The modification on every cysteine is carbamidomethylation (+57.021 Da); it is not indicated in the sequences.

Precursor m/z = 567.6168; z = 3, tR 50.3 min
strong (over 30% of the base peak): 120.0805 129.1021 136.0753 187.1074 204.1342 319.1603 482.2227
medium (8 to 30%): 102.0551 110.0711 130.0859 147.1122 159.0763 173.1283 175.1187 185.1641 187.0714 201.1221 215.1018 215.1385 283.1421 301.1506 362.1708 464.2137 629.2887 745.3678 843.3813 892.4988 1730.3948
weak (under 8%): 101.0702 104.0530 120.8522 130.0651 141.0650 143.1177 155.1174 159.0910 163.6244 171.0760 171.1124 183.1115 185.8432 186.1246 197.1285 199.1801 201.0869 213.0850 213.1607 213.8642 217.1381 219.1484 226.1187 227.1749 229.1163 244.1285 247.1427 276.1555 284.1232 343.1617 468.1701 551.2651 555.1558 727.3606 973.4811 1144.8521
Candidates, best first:
1. LKDAETSIDVFYDGK (secure)
PTMs: none
Elemental formula: C76H117N17O27
Monoisotopic mass: 1699.8305 Da
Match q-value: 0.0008
Protein match: pyridoxal kinase (HMPREF9195_00543, A0AA87THB8)
Position in protein: 181-195
Measured neutral mass: 1699.829 Da
Residues whose order the peaks leave open: L1-S7
Ions assigned: imm E = 102.06, imm F = 120.08, y1-H2O = 129.10, y1-NH3 = 130.09, imm Y = 136.08, y1 = 147.11, DA-CO internal = 159.08, SI-CO internal = 173.13, SI-H2O internal = 183.11, y2-H2O = 186.12, DA internal = 187.07, y2-NH3 = 187.11, AE internal = 201.09, SI internal = 201.12, y2 = 204.13, DV internal = 215.10, VF-CO internal = 219.15, ID internal = 229.12, KD internal = 244.13, VF internal = 247.14, y3-H2O = 301.15, y3 = 319.16, DVF internal = 362.17, y4-H2O = 464.21, y4 = 482.22, y5 = 629.29, b7-H2O = 727.36, b7 = 745.37, y7 = 843.38, b9 = 973.48

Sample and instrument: Sample conditions: material: cell pellet. The protein sample was treated with trypsin for digestion. The instrument in this experiment was Q Exactive.